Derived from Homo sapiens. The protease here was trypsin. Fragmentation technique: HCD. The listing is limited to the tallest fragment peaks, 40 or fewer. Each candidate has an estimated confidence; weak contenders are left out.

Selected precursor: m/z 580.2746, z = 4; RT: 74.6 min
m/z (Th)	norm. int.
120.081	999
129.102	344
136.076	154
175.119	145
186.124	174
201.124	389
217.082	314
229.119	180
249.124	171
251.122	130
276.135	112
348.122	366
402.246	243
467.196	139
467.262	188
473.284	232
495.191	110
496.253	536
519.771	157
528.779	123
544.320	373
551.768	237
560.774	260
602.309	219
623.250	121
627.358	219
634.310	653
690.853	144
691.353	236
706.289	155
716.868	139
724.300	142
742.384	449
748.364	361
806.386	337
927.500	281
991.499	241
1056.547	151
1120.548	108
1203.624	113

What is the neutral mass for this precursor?
Neutral mass = 4 × (m/z − 1.00728) = 2317.069 Da.

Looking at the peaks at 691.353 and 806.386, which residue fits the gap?
The peaks are 115.033 apart, matching aspartate (D) with residue mass 115.027.

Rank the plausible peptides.
  TDMFQTVDLFEGKDM[Oxidation]AAVQR: 99%

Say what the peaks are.
| m/z | ion |
|---|---|
| 175.12 | y1+ |
| 402.25 | y3+ |
| 473.28 | y4+ |
| 544.32 | y5+ |
| 691.35 | y6+ |
| 806.39 | y7+ |
| 991.50 | y9+ |
| 496.25 | y9++ |
| 1120.55 | y10+ |
| 560.77 | y10++ |
| 634.31 | y11++ |
| 690.85 | y12++ |
| 748.36 | y13++ |
| 217.08 | b2+ |
| 348.12 | b3+ |
| 495.19 | b4+ |
| 623.25 | b5+ |
| 724.30 | b6+ |
| 627.36 | y6-CH4SO+ |
| 742.38 | y7-CH4SO+ |
| 927.50 | y9-CH4SO+ |
| 1056.55 | y10-CH4SO+ |
| 528.78 | y10-CH4SO++ |
| 551.77 | y10-H2O++ |
| 602.31 | y11-CH4SO++ |
| 706.29 | b6-H2O+ |
| 467.20 | a4+ |
| 186.12 | internal GK |
| 201.12 | internal TV |
| 229.12 | internal DL |
| 276.14 | internal FQ |
| 120.08 | imm F |